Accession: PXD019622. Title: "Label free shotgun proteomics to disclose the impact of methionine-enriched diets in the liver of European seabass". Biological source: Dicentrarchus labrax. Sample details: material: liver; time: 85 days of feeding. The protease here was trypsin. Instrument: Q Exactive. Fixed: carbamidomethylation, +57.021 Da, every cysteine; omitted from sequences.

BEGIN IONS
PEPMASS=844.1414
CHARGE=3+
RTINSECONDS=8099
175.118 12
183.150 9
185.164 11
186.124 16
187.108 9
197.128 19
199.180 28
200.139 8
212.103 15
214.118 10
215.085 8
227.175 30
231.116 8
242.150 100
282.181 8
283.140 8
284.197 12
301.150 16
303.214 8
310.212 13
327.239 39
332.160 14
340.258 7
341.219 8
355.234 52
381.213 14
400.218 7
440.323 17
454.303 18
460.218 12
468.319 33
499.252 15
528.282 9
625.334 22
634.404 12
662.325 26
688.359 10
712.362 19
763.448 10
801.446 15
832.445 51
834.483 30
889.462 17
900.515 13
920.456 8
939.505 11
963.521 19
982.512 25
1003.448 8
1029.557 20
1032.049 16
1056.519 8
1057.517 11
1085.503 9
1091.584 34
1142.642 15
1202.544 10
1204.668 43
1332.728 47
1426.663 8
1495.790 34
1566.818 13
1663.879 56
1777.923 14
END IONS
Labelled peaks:
| m/z | ion |
|---|---|
| 303.21 | y2+ |
| 634.40 | y5+ |
| 763.45 | y6+ |
| 834.48 | y7+ |
| 963.52 | y8+ |
| 1091.58 | y9+ |
| 1204.67 | y10+ |
| 1332.73 | y11+ |
| 1495.79 | y12+ |
| 1566.82 | y13+ |
| 1663.88 | y14+ |
| 832.45 | y14++ |
| 1777.92 | y15+ |
| 889.46 | y15++ |
| 982.51 | y17++ |
| 1032.05 | y18++ |
| 242.15 | b3+ |
| 355.23 | b4+ |
| 468.32 | b5+ |
| 200.14 | y3-NH3++ |
| 327.24 | a4+ |
| 440.32 | a5+ |
| 186.12 | internal-VN-CO |
| 187.11 | internal-VS |
| 199.18 | internal-II-CO |
| 212.10 | internal-NP |
| 214.12 | internal-VN |
| 227.18 | internal-II |
| 283.14 | internal-NPA |
| 284.20 | internal-GII |
| 301.15 | internal-SVN |
| 332.16 | internal-PAY |
| 340.26 | internal-IIL |
| 400.22 | internal-VSVN |
| 460.22 | internal-PAYQ |
| 499.25 | internal-QLQE |
Sequences that fit:
* AGIILVSVNPAYQLQEAEFALRK (almost certain)
Mods: none | Molecular formula: C116H188N30O33 | Calculated monoisotopic mass: 2529.3955 Da | Precursor mass error: +2.7 ppm | Matched intensity: 72% | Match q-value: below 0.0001 | Source protein: Medium-chain acyl-CoA ligase ACSF2, mitochondrial (ACSF2, E6ZI42) | Species: Dicentrarchus labrax | Observed mass: 2529.402 Da